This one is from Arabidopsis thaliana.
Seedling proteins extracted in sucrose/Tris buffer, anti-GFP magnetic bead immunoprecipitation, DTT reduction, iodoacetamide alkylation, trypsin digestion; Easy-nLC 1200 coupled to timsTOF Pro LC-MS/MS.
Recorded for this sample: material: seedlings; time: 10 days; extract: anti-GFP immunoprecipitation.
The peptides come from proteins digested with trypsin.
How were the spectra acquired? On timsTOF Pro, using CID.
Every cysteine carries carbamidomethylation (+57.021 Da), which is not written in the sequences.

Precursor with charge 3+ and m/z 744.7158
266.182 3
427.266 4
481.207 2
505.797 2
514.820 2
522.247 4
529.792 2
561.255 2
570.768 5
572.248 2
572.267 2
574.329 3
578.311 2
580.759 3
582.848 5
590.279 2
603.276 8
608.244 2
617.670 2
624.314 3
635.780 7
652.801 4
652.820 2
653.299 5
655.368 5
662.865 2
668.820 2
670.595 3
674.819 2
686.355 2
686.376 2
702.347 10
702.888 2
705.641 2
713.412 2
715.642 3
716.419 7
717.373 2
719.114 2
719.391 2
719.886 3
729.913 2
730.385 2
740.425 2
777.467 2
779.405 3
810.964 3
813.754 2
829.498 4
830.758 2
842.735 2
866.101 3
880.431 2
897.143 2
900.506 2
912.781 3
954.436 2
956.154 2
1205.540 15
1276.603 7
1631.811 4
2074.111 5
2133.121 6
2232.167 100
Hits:
1. TGFEEDKNFHVVLNSVIAGR [90%]
Calculated mass: 2231.1335 Da
Mass error: -3.5 ppm
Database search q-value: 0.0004
Residues whose order the peaks leave open: T1-G2, F3-D6, N8-F9, N14-R20
Marked peaks: 574.329 -> y11-NH3^2; 582.848 -> y11^2; 603.276 -> b10^2; 652.801 -> b11^2; 653.299 -> b11^2 13C; 702.347 -> b12^2; 713.412 -> y13^2; 716.419 -> y7; 777.467 -> y14^2; 829.498 -> y8; 1205.540 -> b10; 2074.111 -> y18; 2232.167 -> prec